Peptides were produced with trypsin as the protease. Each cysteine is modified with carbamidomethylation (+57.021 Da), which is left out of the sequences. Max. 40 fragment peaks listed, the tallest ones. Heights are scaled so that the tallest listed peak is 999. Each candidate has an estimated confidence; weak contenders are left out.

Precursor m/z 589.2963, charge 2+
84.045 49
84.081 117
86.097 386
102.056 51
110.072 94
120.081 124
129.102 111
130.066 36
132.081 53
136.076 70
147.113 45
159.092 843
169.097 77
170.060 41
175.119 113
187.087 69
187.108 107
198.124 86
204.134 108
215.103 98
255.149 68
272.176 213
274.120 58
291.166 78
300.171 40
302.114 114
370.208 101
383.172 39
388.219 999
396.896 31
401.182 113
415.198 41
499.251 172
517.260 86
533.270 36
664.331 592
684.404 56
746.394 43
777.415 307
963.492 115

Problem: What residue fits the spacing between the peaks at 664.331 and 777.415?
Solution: The spacing of 113.084 matches leucine or isoleucine (L/I), whose residue mass is 113.084.

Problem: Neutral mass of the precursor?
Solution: First m/z − 1.00728, then × 2: 1176.578 Da.

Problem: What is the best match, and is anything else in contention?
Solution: VDWIFEPSGK (confidence 0.99)

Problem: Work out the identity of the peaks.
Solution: 84.05: immonium E-H2O | 84.08: immonium K-NH3 | 86.10: immonium L/I | 102.06: immonium E | 120.08: immonium F | 129.10: y1-H2O | 147.11: y1 | 159.09: immonium W | 187.11: a2 | 204.13: y2 | 215.10: b2 | 272.18: int WI-CO | 274.12: int DW-CO | 291.17: y3 | 300.17: int WI | 302.11: int DW | 370.21: y4-H2O | 383.17: b3-H2O | 388.22: y4 | 401.18: b3 | 415.20: int DWI | 499.25: y5-H2O | 517.26: y5 | 664.33: y6 | 777.42: y7 | 963.49: y8